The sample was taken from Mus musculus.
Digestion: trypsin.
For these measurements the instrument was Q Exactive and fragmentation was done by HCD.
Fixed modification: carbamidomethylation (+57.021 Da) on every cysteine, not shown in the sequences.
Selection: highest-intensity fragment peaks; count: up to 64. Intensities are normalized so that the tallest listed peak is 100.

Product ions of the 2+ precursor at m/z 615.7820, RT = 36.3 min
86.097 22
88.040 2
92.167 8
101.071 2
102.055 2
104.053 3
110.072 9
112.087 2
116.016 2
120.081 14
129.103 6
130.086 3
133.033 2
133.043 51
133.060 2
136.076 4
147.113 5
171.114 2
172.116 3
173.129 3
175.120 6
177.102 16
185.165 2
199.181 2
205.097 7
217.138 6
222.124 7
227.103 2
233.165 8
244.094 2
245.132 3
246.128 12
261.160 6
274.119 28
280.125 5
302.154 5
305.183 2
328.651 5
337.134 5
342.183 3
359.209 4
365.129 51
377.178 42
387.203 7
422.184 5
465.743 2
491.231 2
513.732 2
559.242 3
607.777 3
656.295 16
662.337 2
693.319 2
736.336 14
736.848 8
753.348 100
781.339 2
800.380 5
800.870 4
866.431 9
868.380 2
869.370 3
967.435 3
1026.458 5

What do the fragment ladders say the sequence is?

The precursor ion (m/z 615.7820, charge 2+) has a neutral mass of 1229.549 Da.

y ladder from the C-terminus, baseline water + proton = 19.018:
y1 175.120: +156.102 = R
y3 422.184: +247.064 = possibly C(+57.02) + S (order not shown)
y4 559.242: +137.058 = H
y5 656.295: +97.053 = P
y6 753.348: +97.053 = P
y7 866.431: +113.083 = L/I
y8 1026.458: +160.027 = C(+57.02)
Last y ion to MH+: 204.10 = possibly F + G (order not shown)

From a start of one proton (1.007), the b ions read from the N-terminal end:
b2 205.097: +204.090 = possibly F + G (order not shown)
b3 365.129: +160.032 = C(+57.02)

These singly charged ions give only part of the sequence: [204.090 Da]CLPPH[247.064 Da]R. Any L could be I.

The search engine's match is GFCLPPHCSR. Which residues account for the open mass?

- GF: calculated 204.090, observed 204.090
- C(cam)S: calculated 247.063, observed 247.064
The whole peptide comes to 1229.543 Da, against 1229.549 measured.

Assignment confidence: near certain, 99%
Fragment assignments:
86.097,imm L/I
110.072,imm H
112.087,imm R-17
120.081,imm F
133.043,imm C(cam)
175.120,y1
177.102,a2
205.097,b2
328.651,y5^2
337.134,a3
365.129,b3
377.178,y6^2
422.184,y3
513.732,y8^2
559.242,y4
656.295,y5
753.348,y6
866.431,y7
1026.458,y8